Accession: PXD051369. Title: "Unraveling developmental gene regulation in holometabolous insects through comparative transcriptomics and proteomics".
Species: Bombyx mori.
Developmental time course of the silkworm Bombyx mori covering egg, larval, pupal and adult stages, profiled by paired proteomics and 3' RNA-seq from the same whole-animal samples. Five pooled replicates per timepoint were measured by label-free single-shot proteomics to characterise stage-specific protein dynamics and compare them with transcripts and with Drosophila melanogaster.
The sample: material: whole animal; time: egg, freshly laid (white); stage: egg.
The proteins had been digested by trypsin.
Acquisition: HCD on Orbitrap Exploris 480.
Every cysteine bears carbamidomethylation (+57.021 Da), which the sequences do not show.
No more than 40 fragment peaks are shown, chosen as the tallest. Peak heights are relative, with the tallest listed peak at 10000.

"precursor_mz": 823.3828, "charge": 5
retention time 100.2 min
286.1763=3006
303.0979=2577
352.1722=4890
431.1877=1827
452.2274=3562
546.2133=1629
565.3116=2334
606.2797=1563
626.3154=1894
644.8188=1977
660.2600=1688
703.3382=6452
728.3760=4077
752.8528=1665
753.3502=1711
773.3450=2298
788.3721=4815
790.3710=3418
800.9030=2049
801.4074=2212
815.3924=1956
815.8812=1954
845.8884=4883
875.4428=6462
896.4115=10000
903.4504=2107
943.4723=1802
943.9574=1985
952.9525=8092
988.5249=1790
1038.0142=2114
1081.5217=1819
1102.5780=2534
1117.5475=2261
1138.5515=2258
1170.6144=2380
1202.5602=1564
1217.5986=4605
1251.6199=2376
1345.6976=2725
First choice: ALTITAYYDEYYNQQNSGILTDATDRNDLSPNSETR - fairly high
Modifications: none
Theoretical neutral mass: 4111.8883 Da
Precursor error: -2.6 ppm
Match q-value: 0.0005
Order taken from the database: A1-T3, I4-Q14, G18-I19, T24-D25, R26-D28, N32-R36
Ions assigned: 606.2797 = y5, 703.3382 = y6, 352.1722 = y6²⁺, 790.3710 = y7, 903.4504 = y8, 452.2274 = y8²⁺, 644.8188 = y11²⁺, 752.8528 = y13²⁺, 788.3721 = y14²⁺, 845.8884 = y15²⁺, 896.4115 = y16²⁺, 952.9525 = y17²⁺, 1038.0142 = y19²⁺, 1081.5217 = y20²⁺, 1138.5515 = y21²⁺, 1202.5602 = y22²⁺, 286.1763 = b3, 773.3450 = y7-NH3, 943.9574 = y17-H2O²⁺, 753.3502 = y13²⁺ M+1